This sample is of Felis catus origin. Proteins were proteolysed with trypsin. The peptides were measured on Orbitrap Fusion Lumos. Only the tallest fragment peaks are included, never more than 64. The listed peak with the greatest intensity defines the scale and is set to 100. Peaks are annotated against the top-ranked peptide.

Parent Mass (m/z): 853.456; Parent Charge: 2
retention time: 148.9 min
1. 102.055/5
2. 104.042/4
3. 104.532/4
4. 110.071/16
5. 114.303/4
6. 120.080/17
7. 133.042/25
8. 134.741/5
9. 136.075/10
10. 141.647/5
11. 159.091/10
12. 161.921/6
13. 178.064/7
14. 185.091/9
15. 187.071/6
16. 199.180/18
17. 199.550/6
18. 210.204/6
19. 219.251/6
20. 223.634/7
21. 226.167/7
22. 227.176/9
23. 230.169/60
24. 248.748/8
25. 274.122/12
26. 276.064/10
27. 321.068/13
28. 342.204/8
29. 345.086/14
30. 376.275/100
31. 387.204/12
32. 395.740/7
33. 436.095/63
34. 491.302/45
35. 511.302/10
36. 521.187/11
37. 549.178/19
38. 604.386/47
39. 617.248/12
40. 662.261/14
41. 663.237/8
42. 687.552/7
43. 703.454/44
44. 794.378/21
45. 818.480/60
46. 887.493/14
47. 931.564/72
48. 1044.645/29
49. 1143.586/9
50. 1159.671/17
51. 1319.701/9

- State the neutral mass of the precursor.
  Mass (neutral) 1704.897 Da, computed as (m/z − 1.00728) × 2.

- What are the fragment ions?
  {"y1+": 376.275, "y6+": 931.564, "internal-C[Carbamidomethyl]C[Carbamidomethyl]D": 436.095, "whole tag": 230.169, "y5+": 818.480, "y3+": 604.386, "y2+": 491.302, "y4+": 703.454, "y7+": 1044.645, "immonium C(cam)": 133.042, "internal-IC[Carbamidomethyl]C[Carbamidomethyl]D": 549.178, "a2+": 199.180, "y8+": 1159.671, "b5+": 662.261, "internal-C[Carbamidomethyl]C[Carbamidomethyl]": 321.068, "internal-IC[Carbamidomethyl]": 274.122, "b3+": 387.204, "internal-C[Carbamidomethyl]D": 276.064, "b2+": 227.176, "y9+": 1319.701, "internal-DIL": 342.204}

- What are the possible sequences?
  LIC[Carbamidomethyl]C[Carbamidomethyl]DILDVLDK[TMT6plex] (prob. 0.99)